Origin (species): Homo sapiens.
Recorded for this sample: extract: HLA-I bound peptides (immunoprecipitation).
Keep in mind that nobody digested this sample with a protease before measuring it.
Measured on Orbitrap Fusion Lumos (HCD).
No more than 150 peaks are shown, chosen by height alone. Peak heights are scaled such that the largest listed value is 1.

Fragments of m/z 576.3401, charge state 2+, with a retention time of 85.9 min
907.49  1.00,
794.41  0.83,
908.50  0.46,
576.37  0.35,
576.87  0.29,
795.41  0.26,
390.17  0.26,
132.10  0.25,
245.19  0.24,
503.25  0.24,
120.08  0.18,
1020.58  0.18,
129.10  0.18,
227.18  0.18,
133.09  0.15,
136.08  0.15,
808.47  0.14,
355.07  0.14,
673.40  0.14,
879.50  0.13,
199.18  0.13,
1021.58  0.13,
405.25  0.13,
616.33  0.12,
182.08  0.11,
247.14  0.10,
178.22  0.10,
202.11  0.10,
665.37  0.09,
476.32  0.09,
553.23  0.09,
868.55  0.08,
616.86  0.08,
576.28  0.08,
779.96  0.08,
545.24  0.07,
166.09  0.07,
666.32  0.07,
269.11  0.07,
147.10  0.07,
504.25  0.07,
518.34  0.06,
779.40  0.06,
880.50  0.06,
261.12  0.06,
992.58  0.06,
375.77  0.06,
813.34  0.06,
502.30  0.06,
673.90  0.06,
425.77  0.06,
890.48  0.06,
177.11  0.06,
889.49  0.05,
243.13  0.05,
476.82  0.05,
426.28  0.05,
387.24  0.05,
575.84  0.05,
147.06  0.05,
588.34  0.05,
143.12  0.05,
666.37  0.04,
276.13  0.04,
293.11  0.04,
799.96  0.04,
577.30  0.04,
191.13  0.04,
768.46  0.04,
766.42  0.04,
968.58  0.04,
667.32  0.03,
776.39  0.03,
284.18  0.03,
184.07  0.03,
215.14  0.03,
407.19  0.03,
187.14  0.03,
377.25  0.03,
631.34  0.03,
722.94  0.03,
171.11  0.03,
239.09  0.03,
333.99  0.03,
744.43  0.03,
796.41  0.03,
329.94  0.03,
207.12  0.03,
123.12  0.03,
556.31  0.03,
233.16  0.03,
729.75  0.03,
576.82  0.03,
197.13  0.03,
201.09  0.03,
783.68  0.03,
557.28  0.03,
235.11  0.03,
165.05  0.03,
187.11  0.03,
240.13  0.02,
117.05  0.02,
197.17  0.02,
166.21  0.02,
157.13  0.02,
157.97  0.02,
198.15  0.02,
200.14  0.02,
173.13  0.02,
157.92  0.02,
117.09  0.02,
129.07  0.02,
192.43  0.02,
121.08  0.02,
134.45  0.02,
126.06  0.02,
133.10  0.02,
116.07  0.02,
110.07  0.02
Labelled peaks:
m/z 132.10: y1
m/z 245.19: y2
m/z 405.25: b3
m/z 502.30: b4
m/z 665.37: b5
m/z 794.41: b6
m/z 907.49: b7
m/z 1020.58: b8
m/z 227.18: y2-18
m/z 387.24: b3-18
m/z 889.49: b7-18
m/z 377.25: a3
m/z 766.42: a6
m/z 879.50: a7
m/z 992.58: a8
m/z 390.17: internal-PYE
m/z 503.25: internal-PYEL
m/z 553.23: internal-YPYE
m/z 616.33: internal-PYELL
m/z 136.08: Y immonium
m/z 133.10: y1 isotope
m/z 504.25: internal-PYEL isotope
m/z 666.37: b5 isotope
m/z 795.41: b6 isotope
m/z 796.41: b6 2nd isotope
m/z 880.50: a7 isotope
m/z 908.50: b7 isotope
m/z 1021.58: b8 isotope
Proposed peptides:
1. KIYPYELLL | 99%
Modifications: none
Molecular formula: C58H90N10O14
Precursor error: +1.6 ppm
Share of listed intensity explained: 50%
Bonds covered: 6 of 8
Source protein: Actin-binding LIM protein 3 (ABLIM3, O94929)
Organism: Homo sapiens